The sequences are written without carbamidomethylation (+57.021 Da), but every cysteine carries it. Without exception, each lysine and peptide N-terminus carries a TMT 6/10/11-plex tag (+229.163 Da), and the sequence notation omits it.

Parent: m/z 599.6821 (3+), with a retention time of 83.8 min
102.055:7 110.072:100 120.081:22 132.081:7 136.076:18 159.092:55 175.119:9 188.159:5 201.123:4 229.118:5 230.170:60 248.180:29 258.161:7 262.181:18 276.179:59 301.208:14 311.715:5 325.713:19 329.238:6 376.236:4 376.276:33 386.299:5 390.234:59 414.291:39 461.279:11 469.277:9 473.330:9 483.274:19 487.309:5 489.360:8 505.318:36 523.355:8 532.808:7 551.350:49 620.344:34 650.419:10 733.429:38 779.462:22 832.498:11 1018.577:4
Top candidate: ALHVEWVIDEK, probability 99%
PTMs: only the fixed ones
Monoisotopic mass: 1796.0238 Da
Precursor mass error: +0.4 ppm
Intensity explained: 81%
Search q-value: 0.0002
Protein match: Complement C3 (LOC528040, E1B805)
Observed mass: 1796.024 Da
Peak labels:
376.276  y1
505.318  y2
620.344  y3
733.429  y4
832.498  y5
1018.577  y6
301.208  b1
414.291  b2
551.350  b3
276.179  b3²⁺
650.419  b4
325.713  b4²⁺
779.462  b5
390.234  b5²⁺
483.274  b6²⁺
532.808  b7²⁺
487.309  y2-H2O
386.299  a2
523.355  a3
201.123  internal-VE-CO
229.118  internal-VE
102.055  immonium E
110.072  immonium H
159.092  immonium W
230.170  tag ion

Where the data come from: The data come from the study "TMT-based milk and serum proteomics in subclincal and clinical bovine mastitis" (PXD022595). Taxonomy: Bos taurus. Enzymatic digestion was performed using trypsin. Which instrument? Q Exactive.